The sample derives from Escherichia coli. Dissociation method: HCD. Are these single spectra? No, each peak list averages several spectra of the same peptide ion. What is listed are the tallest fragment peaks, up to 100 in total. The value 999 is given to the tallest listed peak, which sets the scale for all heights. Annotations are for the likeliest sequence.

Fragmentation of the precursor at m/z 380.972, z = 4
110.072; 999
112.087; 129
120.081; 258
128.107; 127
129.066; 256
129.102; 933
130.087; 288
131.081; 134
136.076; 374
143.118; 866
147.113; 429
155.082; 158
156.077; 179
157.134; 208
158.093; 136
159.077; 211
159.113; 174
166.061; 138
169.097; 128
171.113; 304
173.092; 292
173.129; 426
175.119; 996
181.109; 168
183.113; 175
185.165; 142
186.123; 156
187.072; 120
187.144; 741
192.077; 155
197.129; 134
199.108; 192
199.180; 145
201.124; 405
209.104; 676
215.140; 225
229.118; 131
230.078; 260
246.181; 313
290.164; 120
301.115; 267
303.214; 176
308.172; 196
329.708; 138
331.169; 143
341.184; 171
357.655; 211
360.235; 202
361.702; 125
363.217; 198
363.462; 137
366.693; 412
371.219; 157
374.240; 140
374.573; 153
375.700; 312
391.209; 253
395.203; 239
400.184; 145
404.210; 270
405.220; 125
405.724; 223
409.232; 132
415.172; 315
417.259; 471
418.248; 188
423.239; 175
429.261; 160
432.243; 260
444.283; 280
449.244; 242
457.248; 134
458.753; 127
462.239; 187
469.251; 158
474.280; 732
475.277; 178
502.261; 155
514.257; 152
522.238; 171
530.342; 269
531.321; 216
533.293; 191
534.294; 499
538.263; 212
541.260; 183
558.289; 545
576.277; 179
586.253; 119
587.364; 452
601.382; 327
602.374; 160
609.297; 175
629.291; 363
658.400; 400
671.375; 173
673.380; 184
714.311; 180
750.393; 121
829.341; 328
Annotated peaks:
y1 +R 175.119
y2 +K 303.214
y3 +N 417.259
y4 +L 530.342
y5 +A 601.382
y10^3+ 363.217
b2 +AH 209.104
b8^2+ 404.210
y1-NH3 158.093
b8-H2O^2+ 395.203
a2 181.109
H immonium 110.072
R-NH3 immonium 112.087
ID: AHKPGS[+57.0215]ATIALNKR
Posterior probability: 99%
Mods: carbamidomethylation on S6; Matched intensity: 19%; Cleavages seen: 8 of 13; From protein: SsrA-binding protein (smpB, P0A832); Organism: Escherichia coli